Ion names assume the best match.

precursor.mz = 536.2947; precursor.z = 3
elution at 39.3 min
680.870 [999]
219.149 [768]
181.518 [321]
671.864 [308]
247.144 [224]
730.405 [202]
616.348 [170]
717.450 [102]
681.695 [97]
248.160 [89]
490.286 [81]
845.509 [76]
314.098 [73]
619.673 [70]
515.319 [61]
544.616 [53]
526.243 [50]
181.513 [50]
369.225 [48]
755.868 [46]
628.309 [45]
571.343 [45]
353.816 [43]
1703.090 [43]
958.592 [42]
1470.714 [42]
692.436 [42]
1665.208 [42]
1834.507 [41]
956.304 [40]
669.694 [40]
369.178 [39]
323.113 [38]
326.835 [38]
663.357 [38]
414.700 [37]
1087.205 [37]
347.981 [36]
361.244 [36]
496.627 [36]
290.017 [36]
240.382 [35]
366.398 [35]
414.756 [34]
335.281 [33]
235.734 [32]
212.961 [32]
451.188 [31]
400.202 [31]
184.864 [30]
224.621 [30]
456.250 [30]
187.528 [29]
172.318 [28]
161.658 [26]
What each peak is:
- 248.160: y2 +TK
- 361.244: y3 +L
- 490.286: y4 +E
- 717.450: y6 +KV
- 845.509: y7 +Q
- 958.592: y8 +L
- 515.319: y9++ +A
- 616.348: y11++ +SD
- 680.870: y12++ +E
- 730.405: y13++ +V
- 247.144: b2 +FV
- 571.343: y5-H2O
- 671.864: y12-H2O++
- 219.149: a2
ID: FVESDALQKVELTK
Est. probability: 99%
Chemical formula: C72H119N17O24
Precursor error: +0.5 ppm
Organism: Chlamydomonas reinhardtii
Neutral mass: 1605.862 Da

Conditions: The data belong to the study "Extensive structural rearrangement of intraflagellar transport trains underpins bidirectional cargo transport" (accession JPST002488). Sample organism: Chlamydomonas reinhardtii. Recorded for this sample: strain: CC-4422 (dhc1b-3, mt+); genotype: dhc1b-3 temperature-sensitive dynein-2 heavy chain mutant; material: cilia; treatment: 34 °C for 10 hours, in situ DSSO cross-linking; medium: Tris-acetate-phosphate (TAP); extract: DSSO cross-linked peptides, size exclusion chromatography fraction; fraction: SEC C4. The protease used was trypsin. Data were collected on Orbitrap Eclipse.